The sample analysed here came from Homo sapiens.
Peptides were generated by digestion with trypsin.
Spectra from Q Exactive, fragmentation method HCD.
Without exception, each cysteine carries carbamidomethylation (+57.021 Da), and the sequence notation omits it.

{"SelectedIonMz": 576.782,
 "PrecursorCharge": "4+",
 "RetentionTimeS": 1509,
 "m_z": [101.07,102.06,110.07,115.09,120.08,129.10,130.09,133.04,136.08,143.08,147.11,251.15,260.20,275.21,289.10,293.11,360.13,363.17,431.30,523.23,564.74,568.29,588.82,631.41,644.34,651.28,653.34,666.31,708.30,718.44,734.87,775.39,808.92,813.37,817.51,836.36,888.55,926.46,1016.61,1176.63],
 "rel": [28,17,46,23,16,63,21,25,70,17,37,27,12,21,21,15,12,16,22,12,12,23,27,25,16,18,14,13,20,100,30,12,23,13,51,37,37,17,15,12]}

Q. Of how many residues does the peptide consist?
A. Number of residues: 21.

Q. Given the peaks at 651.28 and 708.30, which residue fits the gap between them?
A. For a gap of 57.02, the match is glycine (G), with residue mass 57.02.

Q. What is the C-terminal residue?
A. K, that is, lysine.

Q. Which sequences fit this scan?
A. AAQHDQGQYECQAVSSLGVKK
Probability correct: 99%

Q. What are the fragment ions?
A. 101.07 -> immonium Q; 102.06 -> immonium E; 110.07 -> immonium H; 115.09 -> a2+; 129.10 -> y1-H2O+; 130.09 -> y1-NH3+; 133.04 -> immonium C(cam); 136.08 -> immonium Y; 143.08 -> b2+; 147.11 -> y1+; 275.21 -> y2+; 289.10 -> int CQ; 293.11 -> int YE; 360.13 -> int CQA; 431.30 -> y4+; 523.23 -> b5+; 564.74 -> b10++; 588.82 -> y11++; 631.41 -> y6+; 644.34 -> y12-H2O++; 651.28 -> b6+; 653.34 -> y12++; 708.30 -> b7+; 718.44 -> y7+; 734.87 -> y13++; 817.51 -> y8+; 836.36 -> b8+; 888.55 -> y9+; 1016.61 -> y10+; 1176.63 -> y11+